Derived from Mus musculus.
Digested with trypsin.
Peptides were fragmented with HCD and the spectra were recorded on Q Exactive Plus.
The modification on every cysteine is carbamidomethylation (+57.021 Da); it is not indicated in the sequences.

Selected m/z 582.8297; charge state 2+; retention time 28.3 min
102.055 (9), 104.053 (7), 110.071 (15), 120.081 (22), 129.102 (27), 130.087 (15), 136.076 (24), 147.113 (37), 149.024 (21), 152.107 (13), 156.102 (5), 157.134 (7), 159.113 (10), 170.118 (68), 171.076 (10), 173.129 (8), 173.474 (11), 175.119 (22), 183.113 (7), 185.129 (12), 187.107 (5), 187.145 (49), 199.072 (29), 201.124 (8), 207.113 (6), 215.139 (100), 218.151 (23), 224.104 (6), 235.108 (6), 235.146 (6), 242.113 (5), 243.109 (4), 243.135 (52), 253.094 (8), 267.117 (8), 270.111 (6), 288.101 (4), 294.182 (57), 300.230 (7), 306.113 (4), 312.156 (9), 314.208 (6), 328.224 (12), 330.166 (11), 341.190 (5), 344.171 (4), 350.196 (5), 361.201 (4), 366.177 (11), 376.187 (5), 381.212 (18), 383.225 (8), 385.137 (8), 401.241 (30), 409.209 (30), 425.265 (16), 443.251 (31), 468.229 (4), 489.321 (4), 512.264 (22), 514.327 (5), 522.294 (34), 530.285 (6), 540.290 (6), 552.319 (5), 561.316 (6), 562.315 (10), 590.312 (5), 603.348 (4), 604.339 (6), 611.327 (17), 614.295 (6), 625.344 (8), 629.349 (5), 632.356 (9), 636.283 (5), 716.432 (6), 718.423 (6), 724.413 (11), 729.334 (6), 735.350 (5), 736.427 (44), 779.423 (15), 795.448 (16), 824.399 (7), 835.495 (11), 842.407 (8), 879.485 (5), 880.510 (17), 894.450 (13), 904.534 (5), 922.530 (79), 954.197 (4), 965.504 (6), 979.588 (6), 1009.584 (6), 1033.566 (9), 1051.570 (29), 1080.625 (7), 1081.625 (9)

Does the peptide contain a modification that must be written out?
Yes, report hydroxyisobutyrylation on K5.

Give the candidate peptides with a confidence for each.
IESVK[+86.0368]LDFK, probability 90%

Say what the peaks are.
a(2) = 215.14 | y(7) = 922.53 | y(2) = 294.18 | b(2) = 243.14 | y(5) = 736.43 | y(1) = 147.11 | y(4) = 522.29 | internal-K[+86.0368]LD = 443.25 | y(3) = 409.21 | internal-SVK[+86.0368] = 401.24 | y(8) = 1051.57 | y(1)-18 = 129.10 | imm. F = 120.08 | y(1)-17 = 130.09 | y(6) = 835.50 | b(3) = 330.17 | y(8)-18 = 1033.57 | imm. E = 102.06 | b(3)-18 = 312.16 | internal-ESVK[+86.0368] = 530.29 | internal-SVK[+86.0368]L = 514.33 | internal-LDF = 376.19

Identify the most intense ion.
Ion a(2) is the peak at m/z 215.139: the first 2 residues (IE), charge 1+, minus CO.

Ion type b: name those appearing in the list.
b2 and b3.